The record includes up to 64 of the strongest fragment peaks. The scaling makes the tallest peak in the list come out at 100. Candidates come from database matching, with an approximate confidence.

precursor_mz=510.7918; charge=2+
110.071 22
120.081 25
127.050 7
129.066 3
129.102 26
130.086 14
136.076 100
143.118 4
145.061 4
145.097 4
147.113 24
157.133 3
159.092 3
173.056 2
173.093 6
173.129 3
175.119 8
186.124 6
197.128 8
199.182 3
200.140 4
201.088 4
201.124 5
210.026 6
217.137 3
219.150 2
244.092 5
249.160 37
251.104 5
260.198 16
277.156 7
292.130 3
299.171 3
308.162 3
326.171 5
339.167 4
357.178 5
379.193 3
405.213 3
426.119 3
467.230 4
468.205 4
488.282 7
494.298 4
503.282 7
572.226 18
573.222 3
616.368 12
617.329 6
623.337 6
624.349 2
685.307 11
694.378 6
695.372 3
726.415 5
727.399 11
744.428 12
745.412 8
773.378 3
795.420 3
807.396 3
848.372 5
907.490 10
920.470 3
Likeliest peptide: LYQLNEIK (confident)
Modifications: none; Chemical formula: C47H77N11O14; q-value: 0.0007; Precursor neutral mass: 1019.569 Da; Residues the ladder does not order: N5-E6
Peak annotations: 136.076 [Imm-Y]; 249.160 [a(2)+]; 129.102 [y(1)-H2O+]; 147.113 [y(1)+]; 260.198 [y(2)+]; 130.086 [y(1)-NH3+]; 744.428 [y(6)+]; 616.368 [y(5)+]; 727.399 [y(6)-NH3+]; 907.490 [y(7)+]; 503.282 [y(4)+]; 277.156 [b(2)+]; 357.178 [LNE internal]; 726.415 [y(6)-H2O+]; 244.092 [NE internal]; 339.167 [LNE-H2O internal]; 292.130 [YQ internal]; 405.213 [b(3)+]

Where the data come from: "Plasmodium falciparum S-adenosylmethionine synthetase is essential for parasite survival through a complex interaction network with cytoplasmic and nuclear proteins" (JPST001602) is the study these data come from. Sample conditions: organism: Plasmodium falciparum; strain: NF54; extract: streptavidin pull-down of biotinylated proteins; method: nanoLC-MS/MS Orbitrap Exploris 480 DDA positive mode. Proteins were digested with trypsin. Fragmentation was done with HCD.